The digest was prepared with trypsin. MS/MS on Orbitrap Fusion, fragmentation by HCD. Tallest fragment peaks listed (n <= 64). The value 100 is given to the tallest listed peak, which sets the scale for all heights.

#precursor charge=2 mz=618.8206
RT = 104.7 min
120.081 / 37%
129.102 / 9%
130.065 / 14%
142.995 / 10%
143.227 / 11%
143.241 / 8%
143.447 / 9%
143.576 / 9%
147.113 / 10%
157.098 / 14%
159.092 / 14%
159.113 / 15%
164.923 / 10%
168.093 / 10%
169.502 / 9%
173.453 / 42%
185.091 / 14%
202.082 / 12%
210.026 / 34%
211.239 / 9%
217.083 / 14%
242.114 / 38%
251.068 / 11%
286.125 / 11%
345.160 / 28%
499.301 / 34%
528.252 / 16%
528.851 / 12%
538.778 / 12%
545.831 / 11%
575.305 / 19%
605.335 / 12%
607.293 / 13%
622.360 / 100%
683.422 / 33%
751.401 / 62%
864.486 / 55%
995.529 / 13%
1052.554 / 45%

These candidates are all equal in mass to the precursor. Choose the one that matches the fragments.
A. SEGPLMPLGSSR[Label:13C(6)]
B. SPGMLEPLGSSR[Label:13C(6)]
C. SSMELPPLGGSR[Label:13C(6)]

Chosen: B (SPGMLEPLGSSR[Label:13C(6)]). b and y ions matched: 3 for A, 8 for B and 1 for C.

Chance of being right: 0.99
Labelled peaks: a2+ at 157.098; b2+ at 185.091; b3+ at 242.114; internal PGMLE at 528.252; y11++ at 575.305; y6-NH3+ at 605.335; y6+ at 622.360; y7+ at 751.401; y8+ at 864.486; y9+ at 995.529; y10+ at 1052.554